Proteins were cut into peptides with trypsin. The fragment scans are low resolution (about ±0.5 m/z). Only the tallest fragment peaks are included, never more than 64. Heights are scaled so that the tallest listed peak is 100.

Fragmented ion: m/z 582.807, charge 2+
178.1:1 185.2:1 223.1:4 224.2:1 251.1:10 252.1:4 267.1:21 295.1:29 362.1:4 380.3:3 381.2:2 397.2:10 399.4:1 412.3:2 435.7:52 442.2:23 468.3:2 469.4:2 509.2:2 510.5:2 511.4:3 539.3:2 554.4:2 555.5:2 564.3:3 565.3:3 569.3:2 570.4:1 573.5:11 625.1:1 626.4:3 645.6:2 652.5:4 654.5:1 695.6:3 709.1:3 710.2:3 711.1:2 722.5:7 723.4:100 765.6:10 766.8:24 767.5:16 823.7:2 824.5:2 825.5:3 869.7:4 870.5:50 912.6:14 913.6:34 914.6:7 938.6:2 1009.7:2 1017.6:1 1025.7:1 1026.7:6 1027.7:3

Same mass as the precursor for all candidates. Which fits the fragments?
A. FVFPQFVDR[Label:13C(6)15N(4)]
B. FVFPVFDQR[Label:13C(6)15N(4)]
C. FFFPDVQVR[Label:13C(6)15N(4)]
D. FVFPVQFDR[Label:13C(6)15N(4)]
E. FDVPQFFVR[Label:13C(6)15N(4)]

C; FFFPDVQVR[Label:13C(6)15N(4)]. Matched b and y ions per candidate: 5 for A, 3 for B, 14 for C, 3 for D and 4 for E.

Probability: 99%
Assigned peaks:
| m/z | ion |
|---|---|
| 185.2 | y_1 |
| 267.1 | a_2 or y_2-17 |
| 295.1 | b_2 |
| 362.1 | y_6^2 |
| 412.3 | y_3 |
| 435.7 | y_7^2 |
| 442.2 | b_3 |
| 511.4 | y_4 |
| 539.3 | b_4 |
| 573.5 | precursor-18^2 |
| 626.4 | y_5 |
| 723.4 | y_6 |
| 870.5 | y_7 |